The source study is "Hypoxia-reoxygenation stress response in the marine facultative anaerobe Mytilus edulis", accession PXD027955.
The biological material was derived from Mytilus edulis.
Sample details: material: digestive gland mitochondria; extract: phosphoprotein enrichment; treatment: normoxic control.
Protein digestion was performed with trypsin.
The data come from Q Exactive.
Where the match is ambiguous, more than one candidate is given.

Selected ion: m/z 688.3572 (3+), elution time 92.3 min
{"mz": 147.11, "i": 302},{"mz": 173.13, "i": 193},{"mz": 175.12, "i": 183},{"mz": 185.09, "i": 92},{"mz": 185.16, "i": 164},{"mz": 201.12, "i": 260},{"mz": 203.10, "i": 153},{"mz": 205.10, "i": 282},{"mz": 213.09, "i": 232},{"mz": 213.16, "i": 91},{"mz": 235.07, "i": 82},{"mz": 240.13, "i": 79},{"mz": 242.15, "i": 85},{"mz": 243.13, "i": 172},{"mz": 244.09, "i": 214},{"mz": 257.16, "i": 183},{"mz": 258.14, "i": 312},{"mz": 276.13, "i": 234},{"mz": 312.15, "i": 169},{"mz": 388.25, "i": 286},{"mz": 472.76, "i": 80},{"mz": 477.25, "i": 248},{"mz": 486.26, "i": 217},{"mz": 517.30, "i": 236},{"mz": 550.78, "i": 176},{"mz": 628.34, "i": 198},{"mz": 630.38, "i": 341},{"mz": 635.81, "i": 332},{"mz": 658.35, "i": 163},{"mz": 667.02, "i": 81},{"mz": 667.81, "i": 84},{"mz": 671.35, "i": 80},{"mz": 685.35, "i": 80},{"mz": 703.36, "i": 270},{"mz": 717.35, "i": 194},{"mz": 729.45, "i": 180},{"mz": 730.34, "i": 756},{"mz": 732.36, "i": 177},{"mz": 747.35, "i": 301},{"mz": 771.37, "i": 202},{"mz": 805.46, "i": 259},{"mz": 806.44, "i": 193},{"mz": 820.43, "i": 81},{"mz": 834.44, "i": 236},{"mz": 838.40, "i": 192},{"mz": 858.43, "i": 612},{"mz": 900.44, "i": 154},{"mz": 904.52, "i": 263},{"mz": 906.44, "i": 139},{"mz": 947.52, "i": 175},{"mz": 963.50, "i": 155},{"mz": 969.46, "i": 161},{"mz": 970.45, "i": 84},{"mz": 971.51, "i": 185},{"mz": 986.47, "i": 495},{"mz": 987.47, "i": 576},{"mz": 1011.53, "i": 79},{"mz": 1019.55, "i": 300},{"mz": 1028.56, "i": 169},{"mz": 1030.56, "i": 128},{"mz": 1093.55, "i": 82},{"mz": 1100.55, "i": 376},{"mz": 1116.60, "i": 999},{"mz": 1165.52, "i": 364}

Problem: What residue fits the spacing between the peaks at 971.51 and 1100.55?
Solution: The gap comes to 129.04. The residue that fits is glutamate (E), residue mass 129.04.

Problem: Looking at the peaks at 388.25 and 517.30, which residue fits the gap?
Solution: Gap of 129.05 observed, consistent with residue mass 129.04 for glutamate (E).

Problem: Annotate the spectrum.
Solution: 147.11: y1 | 388.25: y3 | 517.30: y4 | 630.38: y5 | 729.45: y6 | 730.34: b6 | 858.43: b7 | 971.51: b8 | 486.26: b8(2+) | 1100.55: b9 | 550.78: b9(2+) | 667.81: b11(2+) | 717.35: b12(2+) | 838.40: b14(2+) | 257.16: y2-18 | 258.14: y2-17 | 1028.56: y9-64 | 213.09: b2-18 | 477.25: b8-18(2+) | 203.10: a2 | 667.02: precursor-64(3+)

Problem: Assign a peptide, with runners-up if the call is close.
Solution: TEDRLDKIESM(+15.99)VIELQK, good, 90%

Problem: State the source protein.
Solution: Peroxisomal membrane protein PEX14 (MEDL_43298, A0A8S3TNN7), residues 145 to 161.

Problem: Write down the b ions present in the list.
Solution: b6, b7, b8, b9, b11, b12 and b14.

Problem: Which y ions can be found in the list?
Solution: y1, y3, y4, y5 and y6.

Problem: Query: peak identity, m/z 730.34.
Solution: Ion: b6. m/z: 730.34. Corresponds to the first 6 residues (TEDRLD), charge 1+.